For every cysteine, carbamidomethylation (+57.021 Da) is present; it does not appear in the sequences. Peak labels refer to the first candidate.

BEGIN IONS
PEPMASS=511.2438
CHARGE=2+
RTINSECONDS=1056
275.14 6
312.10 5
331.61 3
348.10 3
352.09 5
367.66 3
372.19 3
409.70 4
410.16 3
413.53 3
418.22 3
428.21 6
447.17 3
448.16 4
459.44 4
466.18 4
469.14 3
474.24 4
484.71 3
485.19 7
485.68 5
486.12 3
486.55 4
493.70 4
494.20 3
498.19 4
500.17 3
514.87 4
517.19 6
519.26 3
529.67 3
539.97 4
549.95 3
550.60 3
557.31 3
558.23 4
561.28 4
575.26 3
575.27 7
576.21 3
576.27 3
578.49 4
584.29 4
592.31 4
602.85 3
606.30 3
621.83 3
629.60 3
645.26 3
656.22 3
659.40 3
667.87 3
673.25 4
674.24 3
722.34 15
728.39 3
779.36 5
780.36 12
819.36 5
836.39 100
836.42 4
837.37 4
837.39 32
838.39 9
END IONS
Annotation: {"y2": 275.14, "y4": 575.27, "y5": 722.34, "y6": 779.36, "y7": 836.39, "b5": 447.17, "b6": 561.28, "y4-NH3": 558.23, "y7-NH3": 819.36, "y4 M+1": 576.21}
Plausible peptides:
1. GQGGFNWQK, 90%
Formula: C46H64N14O13 | Theoretical neutral mass: 1020.4777 Da | Precursor mass error: -4.6 ppm | Backbone bonds with an ion: 6 of 8 | Order not fixed by the main ion series: G1-Q2, Q8-K9

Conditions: In terms of species, the sample is from Euglena gracilis. Conditions of this sample: strain: NIES-48; material: cells; treatment: aerobic; medium: nitrogen-free modified Cramer-Myers medium pH 3.5; extract: K-epsilon-GG ubiquitin remnant peptide enrichment; method: timsTOF HT, 60 min gradient, DDA. Cleaved with trypsin. Fragments were measured at unit resolution, so match them within 0.5 m/z.